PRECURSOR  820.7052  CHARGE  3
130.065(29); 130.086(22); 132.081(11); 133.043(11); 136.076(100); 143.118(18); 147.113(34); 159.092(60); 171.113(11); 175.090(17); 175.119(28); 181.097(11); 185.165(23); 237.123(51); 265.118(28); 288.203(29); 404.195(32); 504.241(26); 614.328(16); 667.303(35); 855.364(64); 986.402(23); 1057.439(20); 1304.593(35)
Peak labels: y1 +K 147.113, y4 +NQD 504.241, y5 +Y 667.303, y7 +GM 855.364, y8 +M 986.402, y9 +A 1057.439, b2 +TY 265.118, b5 +LVH 614.328, b12 1304.593, y1-NH3 130.086, a2 237.123, int. VA-CO 143.118, int. VA 171.113, immonium Y 136.076
Top hit: TYLVHNFEEGGGVAMGMYNQDK
Confidence in the match: 0.90
Modifications: none; Calculated mass: 2459.0886 Da; Matched intensity: 66%; Backbone bonds with an ion: 9 of 21; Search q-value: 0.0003; Source protein: isocitrate dehydrogenase (NADP(+)) (IDH1, A0A9L0TM63); Position in protein: 393-414; Organism: Equus caballus; Precursor neutral mass: 2459.094 Da; Order taken from the database: T1-Y2, L3-H5, N6-G12, G16-M17, N19-D21

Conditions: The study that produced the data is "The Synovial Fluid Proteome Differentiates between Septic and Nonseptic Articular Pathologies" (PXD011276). The sample was taken from Equus caballus. Experimental condition: material: synovial fluid; health: osteoarthritis; extract: ProteoMiner low-abundance protein enrichment, on-bead tryptic digest. The digestion used trypsin. The peptides were measured on Q Exactive.